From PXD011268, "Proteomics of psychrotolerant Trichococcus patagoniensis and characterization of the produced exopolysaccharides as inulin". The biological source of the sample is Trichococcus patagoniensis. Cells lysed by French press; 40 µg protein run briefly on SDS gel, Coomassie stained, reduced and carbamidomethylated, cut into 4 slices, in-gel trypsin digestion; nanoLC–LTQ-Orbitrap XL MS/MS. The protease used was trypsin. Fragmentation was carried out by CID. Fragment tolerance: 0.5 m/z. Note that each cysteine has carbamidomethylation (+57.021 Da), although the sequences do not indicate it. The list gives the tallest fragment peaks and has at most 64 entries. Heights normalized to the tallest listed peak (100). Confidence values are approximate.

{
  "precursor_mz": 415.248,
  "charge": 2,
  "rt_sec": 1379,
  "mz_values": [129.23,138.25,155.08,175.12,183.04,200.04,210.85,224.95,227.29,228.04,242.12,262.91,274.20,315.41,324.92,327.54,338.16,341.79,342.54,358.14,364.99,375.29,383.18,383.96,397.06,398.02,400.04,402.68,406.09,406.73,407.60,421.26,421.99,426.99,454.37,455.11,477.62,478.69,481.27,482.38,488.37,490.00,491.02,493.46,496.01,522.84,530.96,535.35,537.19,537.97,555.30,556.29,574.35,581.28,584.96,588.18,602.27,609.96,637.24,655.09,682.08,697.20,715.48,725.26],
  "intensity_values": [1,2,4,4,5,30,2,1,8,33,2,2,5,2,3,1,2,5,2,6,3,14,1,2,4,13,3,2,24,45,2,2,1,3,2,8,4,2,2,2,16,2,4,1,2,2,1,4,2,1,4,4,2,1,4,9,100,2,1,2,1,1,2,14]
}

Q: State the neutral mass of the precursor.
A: Evaluating 2 × (m/z − 1.00728) gives 828.481 Da.

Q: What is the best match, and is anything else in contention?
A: NLNLTVR, probability 99%

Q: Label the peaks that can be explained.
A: 175.12 y1, 200.04 a2, 228.04 b2, 274.20 y2, 375.29 y3, 406.09 precursor-H2O^2, 455.11 b4, 488.37 y4, 602.27 y5

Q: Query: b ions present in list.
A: b2 and b4.